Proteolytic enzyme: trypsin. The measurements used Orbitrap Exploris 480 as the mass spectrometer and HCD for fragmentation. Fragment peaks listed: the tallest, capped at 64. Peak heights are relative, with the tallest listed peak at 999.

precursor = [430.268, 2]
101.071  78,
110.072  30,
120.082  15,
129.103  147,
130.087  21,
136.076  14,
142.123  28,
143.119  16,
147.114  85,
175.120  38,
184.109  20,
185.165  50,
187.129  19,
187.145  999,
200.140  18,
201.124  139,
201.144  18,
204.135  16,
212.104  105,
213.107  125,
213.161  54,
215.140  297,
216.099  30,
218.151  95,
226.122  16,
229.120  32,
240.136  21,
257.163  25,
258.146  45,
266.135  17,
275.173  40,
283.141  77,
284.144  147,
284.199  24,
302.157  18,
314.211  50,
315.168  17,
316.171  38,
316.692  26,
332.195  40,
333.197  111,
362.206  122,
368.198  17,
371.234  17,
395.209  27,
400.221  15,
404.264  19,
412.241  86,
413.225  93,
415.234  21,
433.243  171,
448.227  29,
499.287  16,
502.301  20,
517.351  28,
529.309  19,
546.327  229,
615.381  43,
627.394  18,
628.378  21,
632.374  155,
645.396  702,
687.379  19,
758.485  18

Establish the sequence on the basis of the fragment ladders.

Precursor neutral mass is 858.521 Da (m/z 430.268, charge state 2+).

We read the y series from the C-terminus, starting from water plus a proton (19.018):
y1 147.114: +128.096 = K
y2 275.173: +128.059 = Q
y3 362.206: +87.033 = S
y4 433.243: +71.037 = A
y5 546.327: +113.084 = L/I
y6 645.396: +99.069 = V
y7 758.485: +113.089 = L/I
Last y ion to MH+: 101.04 = T

b ladder as read from the N-terminus, with a proton (1.007) as the base:
b2 215.140: +214.133 = a gap consistent with L/I + T
b3 314.211: +99.071 = V

The matching sequence is TIVLASQK, which has a calculated mass of 858.517 Da. The mass differences alone cannot distinguish L from I.

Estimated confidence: 0.99
Identified fragments:
- 101.071: immonium Q
- 129.103: y1-H2O
- 130.087: y1-NH3
- 147.114: y1
- 185.165: internal IV-CO
- 187.145: a2
- 213.161: internal IV
- 215.140: b2
- 216.099: internal SQ
- 257.163: y2-H2O
- 258.146: y2-NH3
- 275.173: y2
- 284.199: internal VLA
- 314.211: b3
- 362.206: y3
- 371.234: y7-NH3++
- 400.221: internal LASQ
- 415.234: y4-H2O
- 433.243: y4
- 546.327: y5
- 645.396: y6
- 758.485: y7